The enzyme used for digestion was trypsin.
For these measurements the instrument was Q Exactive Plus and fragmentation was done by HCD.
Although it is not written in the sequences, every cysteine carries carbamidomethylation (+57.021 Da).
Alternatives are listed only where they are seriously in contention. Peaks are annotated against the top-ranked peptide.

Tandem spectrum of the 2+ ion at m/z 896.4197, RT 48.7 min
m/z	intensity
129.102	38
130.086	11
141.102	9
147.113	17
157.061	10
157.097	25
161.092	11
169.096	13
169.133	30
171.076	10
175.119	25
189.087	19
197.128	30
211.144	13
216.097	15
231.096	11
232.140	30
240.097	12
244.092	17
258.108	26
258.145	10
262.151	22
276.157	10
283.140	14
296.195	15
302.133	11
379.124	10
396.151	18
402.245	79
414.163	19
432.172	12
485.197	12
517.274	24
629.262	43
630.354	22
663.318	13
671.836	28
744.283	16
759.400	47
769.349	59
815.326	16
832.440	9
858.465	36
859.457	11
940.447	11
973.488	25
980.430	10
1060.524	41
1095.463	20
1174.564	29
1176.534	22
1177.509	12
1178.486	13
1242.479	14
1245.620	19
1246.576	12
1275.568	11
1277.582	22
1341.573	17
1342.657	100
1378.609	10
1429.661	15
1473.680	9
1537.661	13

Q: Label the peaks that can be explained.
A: {"internal PA-28": 141.102, "a2": 161.092, "internal PA": 169.096, "b2-18": 171.076, "y1": 175.119, "b2": 189.087, "y2": 232.140, "b3-18": 258.108, "internal PAN": 283.140, "internal SDV": 302.133, "y4": 402.245, "b5-18": 432.172, "internal PANSD": 485.197, "y5": 517.274, "y6": 630.354, "y13-17^2": 663.318, "y13^2": 671.836, "y7": 759.400, "y8": 858.465, "y9": 973.488, "y10": 1060.524, "y11": 1174.564, "y12": 1245.620, "b13": 1275.568, "y13": 1342.657}

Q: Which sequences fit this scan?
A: TSSSSPANSDVEIDGIGR 0.99